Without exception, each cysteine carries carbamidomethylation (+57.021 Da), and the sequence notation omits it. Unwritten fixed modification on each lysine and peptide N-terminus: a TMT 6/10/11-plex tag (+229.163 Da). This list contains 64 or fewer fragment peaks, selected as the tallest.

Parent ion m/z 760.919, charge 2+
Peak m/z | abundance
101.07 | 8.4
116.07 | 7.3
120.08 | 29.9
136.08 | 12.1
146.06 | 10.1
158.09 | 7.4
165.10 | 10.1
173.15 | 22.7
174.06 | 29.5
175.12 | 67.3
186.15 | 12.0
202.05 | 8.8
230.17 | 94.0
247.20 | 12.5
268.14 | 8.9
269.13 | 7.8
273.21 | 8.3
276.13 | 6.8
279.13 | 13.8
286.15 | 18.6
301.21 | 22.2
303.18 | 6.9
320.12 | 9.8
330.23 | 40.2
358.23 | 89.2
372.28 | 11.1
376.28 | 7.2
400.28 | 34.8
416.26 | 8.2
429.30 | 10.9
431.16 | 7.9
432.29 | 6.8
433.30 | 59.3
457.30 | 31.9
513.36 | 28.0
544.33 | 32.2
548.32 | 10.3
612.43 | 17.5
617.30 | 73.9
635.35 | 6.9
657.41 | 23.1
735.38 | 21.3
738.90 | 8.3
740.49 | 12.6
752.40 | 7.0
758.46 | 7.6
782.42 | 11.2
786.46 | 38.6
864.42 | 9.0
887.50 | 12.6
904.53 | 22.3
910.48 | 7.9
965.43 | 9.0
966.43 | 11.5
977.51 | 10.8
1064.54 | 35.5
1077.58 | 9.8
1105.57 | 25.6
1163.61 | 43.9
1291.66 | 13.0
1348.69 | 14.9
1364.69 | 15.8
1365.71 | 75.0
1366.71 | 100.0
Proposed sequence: QVSLETW(diox)LQR
Reliability: 90%
Formula: C64[13C]4H110N17[15N]O21
Calculated mass: 1519.8197 Da
Intensity explained: 51%
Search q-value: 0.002
Precursor neutral mass: 1519.823 Da
Residues the ladder does not order: none
Assignments:
101.07,immonium Q
158.09,y1-NH3
175.12,y1
230.17,intact tag
286.15,y2-NH3
303.18,y2
320.12,internal TW(diox)
330.23,a1
358.23,b1
416.26,y3
429.30,a2
457.30,b2
544.33,b3
617.30,y4-NH3
657.41,b4
735.38,y5
752.40,precursor-NH3^2
758.46,a5
786.46,b5
864.42,y6
887.50,b6
977.51,y7
1064.54,y8
1077.58,a7
1105.57,b7
1163.61,y9

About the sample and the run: The sample derives from Rattus norvegicus. Proteins were cut into peptides with trypsin. Note that the data were acquired on Q Exactive with HCD fragmentation.